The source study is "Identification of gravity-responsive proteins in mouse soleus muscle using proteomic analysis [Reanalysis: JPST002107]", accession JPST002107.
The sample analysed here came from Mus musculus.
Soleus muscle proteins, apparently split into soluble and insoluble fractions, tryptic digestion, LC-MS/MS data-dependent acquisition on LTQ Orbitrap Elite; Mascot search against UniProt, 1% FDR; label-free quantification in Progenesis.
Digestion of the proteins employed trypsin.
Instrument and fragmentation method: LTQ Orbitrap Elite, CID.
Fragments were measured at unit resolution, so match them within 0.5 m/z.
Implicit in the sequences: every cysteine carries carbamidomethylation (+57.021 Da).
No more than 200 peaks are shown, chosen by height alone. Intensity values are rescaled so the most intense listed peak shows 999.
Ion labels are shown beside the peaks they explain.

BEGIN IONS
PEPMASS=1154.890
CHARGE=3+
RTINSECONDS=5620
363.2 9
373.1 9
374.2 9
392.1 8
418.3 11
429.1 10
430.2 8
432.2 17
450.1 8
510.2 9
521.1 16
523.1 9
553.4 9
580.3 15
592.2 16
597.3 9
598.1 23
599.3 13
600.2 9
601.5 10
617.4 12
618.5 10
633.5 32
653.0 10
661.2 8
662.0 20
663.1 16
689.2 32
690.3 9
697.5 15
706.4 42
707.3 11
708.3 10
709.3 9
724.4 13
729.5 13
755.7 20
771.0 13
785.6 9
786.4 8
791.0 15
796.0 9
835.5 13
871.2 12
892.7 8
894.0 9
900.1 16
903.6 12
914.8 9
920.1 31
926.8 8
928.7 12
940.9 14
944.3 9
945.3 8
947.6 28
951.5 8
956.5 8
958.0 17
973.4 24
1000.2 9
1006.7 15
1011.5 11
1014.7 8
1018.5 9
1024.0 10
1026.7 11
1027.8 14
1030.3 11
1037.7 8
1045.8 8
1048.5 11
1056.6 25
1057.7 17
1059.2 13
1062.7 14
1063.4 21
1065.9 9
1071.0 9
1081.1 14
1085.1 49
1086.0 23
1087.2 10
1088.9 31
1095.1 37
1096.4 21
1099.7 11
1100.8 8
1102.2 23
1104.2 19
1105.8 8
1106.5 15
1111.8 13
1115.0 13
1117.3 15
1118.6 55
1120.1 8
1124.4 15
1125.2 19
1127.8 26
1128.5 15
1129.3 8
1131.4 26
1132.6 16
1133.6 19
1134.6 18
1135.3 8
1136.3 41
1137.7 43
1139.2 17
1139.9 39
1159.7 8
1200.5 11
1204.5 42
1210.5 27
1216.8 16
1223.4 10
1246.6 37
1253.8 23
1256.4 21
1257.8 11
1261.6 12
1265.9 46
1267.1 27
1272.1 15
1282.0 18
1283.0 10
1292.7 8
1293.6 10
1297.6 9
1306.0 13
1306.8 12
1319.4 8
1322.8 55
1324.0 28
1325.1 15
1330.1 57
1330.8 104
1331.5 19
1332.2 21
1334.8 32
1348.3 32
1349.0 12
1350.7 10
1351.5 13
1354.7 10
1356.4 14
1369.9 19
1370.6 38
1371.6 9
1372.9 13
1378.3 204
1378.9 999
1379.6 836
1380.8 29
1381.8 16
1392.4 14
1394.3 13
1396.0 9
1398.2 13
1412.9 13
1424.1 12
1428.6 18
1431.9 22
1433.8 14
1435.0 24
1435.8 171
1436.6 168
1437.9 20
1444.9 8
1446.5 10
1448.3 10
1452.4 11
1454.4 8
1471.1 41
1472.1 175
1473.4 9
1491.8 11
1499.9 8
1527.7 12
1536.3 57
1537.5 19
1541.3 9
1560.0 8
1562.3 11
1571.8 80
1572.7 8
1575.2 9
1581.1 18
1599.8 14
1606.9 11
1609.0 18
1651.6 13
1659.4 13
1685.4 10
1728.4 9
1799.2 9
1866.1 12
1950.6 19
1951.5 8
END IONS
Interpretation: none found
Neutral mass: 3461.648 Da